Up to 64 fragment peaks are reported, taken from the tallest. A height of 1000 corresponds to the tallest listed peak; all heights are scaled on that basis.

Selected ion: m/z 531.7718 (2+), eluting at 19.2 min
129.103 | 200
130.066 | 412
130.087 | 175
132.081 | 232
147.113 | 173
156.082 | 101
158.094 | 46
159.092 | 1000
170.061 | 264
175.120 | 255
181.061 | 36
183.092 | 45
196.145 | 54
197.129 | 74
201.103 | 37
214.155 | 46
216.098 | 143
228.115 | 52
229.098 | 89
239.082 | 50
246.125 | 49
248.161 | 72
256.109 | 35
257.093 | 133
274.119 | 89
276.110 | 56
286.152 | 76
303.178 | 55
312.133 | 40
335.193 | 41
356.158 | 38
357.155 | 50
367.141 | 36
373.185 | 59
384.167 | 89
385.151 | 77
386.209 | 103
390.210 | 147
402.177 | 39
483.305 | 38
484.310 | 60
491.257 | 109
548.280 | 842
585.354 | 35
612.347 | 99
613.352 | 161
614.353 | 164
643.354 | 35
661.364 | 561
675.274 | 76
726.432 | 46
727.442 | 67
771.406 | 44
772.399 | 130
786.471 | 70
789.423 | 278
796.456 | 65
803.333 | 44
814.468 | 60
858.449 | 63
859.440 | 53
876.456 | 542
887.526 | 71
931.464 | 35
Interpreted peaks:
imm. W	159.092
y5	548.280
y6	661.364
y8	876.456
y7	789.423
y1	175.120
y3	390.210
int. SQ	216.098
y7-NH3	772.399
y4	491.257
y7-H2O++	386.209
b2	274.119
b3-H2O	384.167
b3-NH3	385.151
y2-NH3	286.152
y8-H2O	858.449
y3-NH3	373.185
y2	303.178
a2	246.125
y1-NH3	158.094
y7-H2O	771.406
b3	402.177
b2-H2O	256.109
y6-H2O	643.354
Peptide: WSQLGTSQR
Estimated confidence: 0.99
PTMs: none
Chemical formula: C45H71N15O15
Monoisotopic mass: 1061.5254 Da
Precursor mass error: +3.4 ppm
Matched intensity: 57%
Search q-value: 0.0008
Neutral mass: 1061.529 Da

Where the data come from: In terms of species, the sample is from Homo sapiens. Experimental condition: strain: HEK293T; material: cells; genotype: Flag-YAP with HA-TAK1 overexpression; extract: anti-Flag immunoprecipitate (YAP). Digested with trypsin. The fragmentation method was HCD, and the measurements were made on LTQ Orbitrap Elite.